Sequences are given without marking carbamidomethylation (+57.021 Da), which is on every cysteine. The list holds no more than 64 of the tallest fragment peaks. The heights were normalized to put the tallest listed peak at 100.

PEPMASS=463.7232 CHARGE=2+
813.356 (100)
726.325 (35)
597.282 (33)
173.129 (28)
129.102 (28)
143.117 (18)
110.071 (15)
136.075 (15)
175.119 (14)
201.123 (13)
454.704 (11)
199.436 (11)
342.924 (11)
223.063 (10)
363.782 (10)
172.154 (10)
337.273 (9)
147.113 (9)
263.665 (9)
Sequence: ISECYVR, probability 95%
Chemical formula: C39H63N11O13S
Explained intensity: 61%
Backbone bonds with an ion: 4 of 6
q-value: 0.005
Residues whose order the peaks leave open: C4-V6
Annotated peaks:
mz,ion
136.075,imm(Y)
173.129,a2
175.119,y1
201.123,b2
597.282,y4
726.325,y5
813.356,y6

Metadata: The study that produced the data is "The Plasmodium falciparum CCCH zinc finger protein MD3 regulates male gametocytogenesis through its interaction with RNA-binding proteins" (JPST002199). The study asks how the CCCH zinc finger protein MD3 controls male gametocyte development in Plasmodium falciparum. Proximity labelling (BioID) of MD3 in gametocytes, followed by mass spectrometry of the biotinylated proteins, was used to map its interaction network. Recorded for this sample: organism: Plasmodium falciparum. Enzyme: trypsin. Fragmentation was done with HCD.